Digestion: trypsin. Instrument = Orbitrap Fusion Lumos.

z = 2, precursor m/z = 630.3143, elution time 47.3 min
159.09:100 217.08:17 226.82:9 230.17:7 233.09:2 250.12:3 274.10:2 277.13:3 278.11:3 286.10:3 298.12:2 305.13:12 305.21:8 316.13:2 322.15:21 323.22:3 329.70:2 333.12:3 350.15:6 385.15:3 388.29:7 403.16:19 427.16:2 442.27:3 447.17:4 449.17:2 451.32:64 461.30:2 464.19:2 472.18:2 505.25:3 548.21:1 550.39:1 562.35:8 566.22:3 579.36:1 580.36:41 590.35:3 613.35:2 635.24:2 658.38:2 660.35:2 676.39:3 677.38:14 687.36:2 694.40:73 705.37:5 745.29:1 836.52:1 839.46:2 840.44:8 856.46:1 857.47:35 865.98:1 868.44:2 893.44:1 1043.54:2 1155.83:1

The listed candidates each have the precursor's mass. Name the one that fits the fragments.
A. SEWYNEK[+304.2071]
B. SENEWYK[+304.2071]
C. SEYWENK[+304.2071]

Option A. How many b and y ions match? 8 for A, 3 for B and 5 for C.

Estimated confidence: 0.99
Fragment assignments:
- Imm-W, 159.09
- b(2), 217.08
- internal YN, 278.11
- internal EW-H2O, 298.12
- whole tag, 305.21
- internal EW, 316.13
- internal WY-CO, 322.15
- internal WY, 350.15
- b(3)-H2O, 385.15
- b(3), 403.16
- y(1), 451.32
- internal WYN, 464.19
- b(4)-H2O, 548.21
- y(2)-H2O, 562.35
- b(4), 566.22
- y(2), 580.36
- y(3)-H2O, 676.39
- y(3)-NH3, 677.38
- y(3), 694.40
- y(4)-H2O, 839.46
- y(4)-NH3, 840.44
- y(4), 857.47
- y(5), 1043.54